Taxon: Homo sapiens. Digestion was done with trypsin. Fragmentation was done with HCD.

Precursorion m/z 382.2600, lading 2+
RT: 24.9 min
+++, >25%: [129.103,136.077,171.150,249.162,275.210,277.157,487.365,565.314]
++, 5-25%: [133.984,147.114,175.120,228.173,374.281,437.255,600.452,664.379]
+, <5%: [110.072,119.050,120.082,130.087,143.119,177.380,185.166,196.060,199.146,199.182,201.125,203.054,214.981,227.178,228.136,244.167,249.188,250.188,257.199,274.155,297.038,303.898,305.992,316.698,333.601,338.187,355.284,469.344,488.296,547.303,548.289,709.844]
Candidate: YILVKK (prob. 70%); YIIVKK (prob. 30%)
Leucine and isoleucine cannot be told apart here.
Annotation (top candidate):
mz,ion
129.103,y(1)-H2O
130.087,y(1)-NH3
136.077,imm Y
147.114,y(1)
199.182,IL-CO internal
227.178,IL internal
228.173,VK internal
249.162,a(2)
257.199,y(2)-H2O
275.210,y(2)
277.157,b(2)
374.281,y(3)
487.365,y(4)
600.452,y(5)